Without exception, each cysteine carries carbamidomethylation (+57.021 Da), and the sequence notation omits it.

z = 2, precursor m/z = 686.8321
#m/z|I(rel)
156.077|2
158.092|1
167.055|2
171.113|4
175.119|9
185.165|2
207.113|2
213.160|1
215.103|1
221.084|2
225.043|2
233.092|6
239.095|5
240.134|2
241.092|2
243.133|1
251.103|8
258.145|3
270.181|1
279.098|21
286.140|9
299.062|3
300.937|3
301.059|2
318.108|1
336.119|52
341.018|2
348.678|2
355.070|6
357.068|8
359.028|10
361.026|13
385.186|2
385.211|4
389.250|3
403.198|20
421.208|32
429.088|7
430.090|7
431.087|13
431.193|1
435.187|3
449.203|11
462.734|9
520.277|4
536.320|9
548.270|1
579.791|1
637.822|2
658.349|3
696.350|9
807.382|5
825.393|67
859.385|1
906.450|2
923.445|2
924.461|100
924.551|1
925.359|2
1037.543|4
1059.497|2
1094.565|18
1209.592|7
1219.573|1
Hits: {"YDGIVECFK(+86.04)R": "90%"}
Chemical formula: C61H93N15O19S; Precursor error: +0.3 ppm
Peak annotations: 158.092 = y(1)-NH3, 171.113 = internal-GI, 175.119 = y(1), 185.165 = internal-IV-CO, 213.160 = internal-IV, 251.103 = a(2), 270.181 = internal-GIV, 279.098 = b(2), 286.140 = internal-DGI, 318.108 = b(3)-H2O, 336.119 = b(3), 385.211 = internal-DGIV, 389.250 = y(2), 421.208 = a(4), 431.193 = b(4)-H2O, 449.203 = b(4), 462.734 = y(6)²⁺, 520.277 = a(5), 536.320 = y(3), 548.270 = b(5), 696.350 = y(4), 807.382 = y(5)-H2O, 825.393 = y(5), 906.450 = y(6)-H2O, 924.461 = y(6), 1037.543 = y(7), 1094.565 = y(8), 1209.592 = y(9)

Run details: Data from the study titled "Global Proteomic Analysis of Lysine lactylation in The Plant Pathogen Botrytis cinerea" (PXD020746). Experimental condition: organism: Botrytis cinerea; strain: B05.10; material: mycelium; genotype: wild type; medium: YEPD; extract: anti-lactyllysine enriched tryptic peptides. For digestion, trypsin was used. MS2 spectra: HCD, acquired on Q Exactive HF.